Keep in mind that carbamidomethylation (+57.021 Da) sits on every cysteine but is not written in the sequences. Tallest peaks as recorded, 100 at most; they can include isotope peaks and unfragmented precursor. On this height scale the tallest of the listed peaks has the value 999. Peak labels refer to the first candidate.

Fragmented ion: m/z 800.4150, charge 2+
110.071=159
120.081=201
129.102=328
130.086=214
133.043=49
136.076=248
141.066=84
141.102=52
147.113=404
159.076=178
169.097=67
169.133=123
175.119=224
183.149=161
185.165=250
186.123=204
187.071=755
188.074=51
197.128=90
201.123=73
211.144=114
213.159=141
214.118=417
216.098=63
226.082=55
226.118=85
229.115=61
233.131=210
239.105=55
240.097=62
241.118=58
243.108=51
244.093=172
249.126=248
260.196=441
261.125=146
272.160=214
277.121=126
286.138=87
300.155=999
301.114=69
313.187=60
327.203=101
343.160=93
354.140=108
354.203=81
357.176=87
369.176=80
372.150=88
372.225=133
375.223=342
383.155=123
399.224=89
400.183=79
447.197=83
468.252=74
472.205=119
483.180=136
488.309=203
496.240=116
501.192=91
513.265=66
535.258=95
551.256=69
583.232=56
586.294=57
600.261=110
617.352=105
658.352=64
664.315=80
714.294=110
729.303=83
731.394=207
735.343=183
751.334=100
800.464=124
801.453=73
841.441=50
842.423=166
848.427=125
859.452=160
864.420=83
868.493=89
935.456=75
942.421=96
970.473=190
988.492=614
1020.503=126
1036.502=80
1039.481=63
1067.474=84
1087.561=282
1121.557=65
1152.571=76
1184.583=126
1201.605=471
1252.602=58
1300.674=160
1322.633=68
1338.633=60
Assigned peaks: y1-H2O = 129.102, y1-NH3 = 130.086, y1 = 147.113, a2 = 159.076, internal IV-CO = 185.165, internal VN-CO = 186.123, b2 = 187.071, b2 isotope = 188.074, internal IV = 213.159, internal VN = 214.118, internal NE-CO = 216.098, internal NE-H2O = 226.082, internal QN = 243.108, internal NE = 244.093, y2 = 260.196, a3 = 272.160, b3 = 300.155, internal VNV = 313.187, internal IVN = 327.203, internal NVE = 343.160, internal EQN-H2O = 354.140, internal VEQ = 357.176, internal EQN = 372.150, y3 = 375.223, b4 = 399.224, internal NEID = 472.205, y4 = 488.309, b5-NH3 = 496.240, internal EQNE = 501.192, b5 = 513.265, y5 = 617.352, y6 = 731.394, y7-H2O = 841.441, y7-NH3 = 842.423, y7 = 859.452, y8 = 988.492, y9 = 1087.561, y10-NH3 = 1184.583, y10 = 1201.605, y11 = 1300.674, b12-H2O = 1322.633
Matches: {"GEIVNVEQNEIDLK": "99%"}
PTMs: none; Calculated monoisotopic mass: 1598.8152 Da; Order not shown by the fragments: G1-E2

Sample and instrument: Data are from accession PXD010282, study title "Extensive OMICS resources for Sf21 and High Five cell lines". The study covers Spodoptera frugiperda and Trichoplusia ni. Sample conditions: strain: Sf21; material: cells; extract: tryptic peptides, high pH reversed-phase prefractionated; method: MaxQuant Andromeda peak list, HCD FTMS. Proteolysis: trypsin. The software merged each recognised isotope cluster into one peak at charge 1.